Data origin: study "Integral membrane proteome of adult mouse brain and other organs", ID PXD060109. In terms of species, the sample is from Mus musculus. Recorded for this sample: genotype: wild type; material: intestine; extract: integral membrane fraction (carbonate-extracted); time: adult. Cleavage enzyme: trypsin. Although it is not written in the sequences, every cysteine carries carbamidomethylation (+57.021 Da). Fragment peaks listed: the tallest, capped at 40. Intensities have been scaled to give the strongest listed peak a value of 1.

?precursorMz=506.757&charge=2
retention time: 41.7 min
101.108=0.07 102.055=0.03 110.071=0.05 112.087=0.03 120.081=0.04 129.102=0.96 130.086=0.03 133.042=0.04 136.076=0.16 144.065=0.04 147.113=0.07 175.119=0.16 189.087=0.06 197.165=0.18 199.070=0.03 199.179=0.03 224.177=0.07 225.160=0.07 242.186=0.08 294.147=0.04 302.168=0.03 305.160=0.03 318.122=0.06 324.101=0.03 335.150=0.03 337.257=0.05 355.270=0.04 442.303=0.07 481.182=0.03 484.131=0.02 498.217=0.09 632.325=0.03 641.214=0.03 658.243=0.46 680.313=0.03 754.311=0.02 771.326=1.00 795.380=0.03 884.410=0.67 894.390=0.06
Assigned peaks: 175.119 y1 | 335.150 y2 | 498.217 y3 | 658.243 y4 | 771.326 y5 | 884.410 y6 | 242.186 b2 | 355.270 b3 | 318.122 y2-NH3 | 481.182 y3-NH3 | 641.214 y4-NH3 | 224.177 b2-H2O | 225.160 b2-NH3 | 337.257 b3-H2O | 101.108 a1 | 324.101 internal CY | 484.131 internal CYC | 112.087 imm. R-NH3 | 133.042 imm. C(cam) | 136.076 imm. Y
Plausible peptides:
1. KLICYCR [high]
Elemental formula: C43H73N13O11S2 | Explained intensity: 63% | Backbone bonds with an ion: 6 of 6 | Observed mass: 1011.499 Da | Order taken from the database: none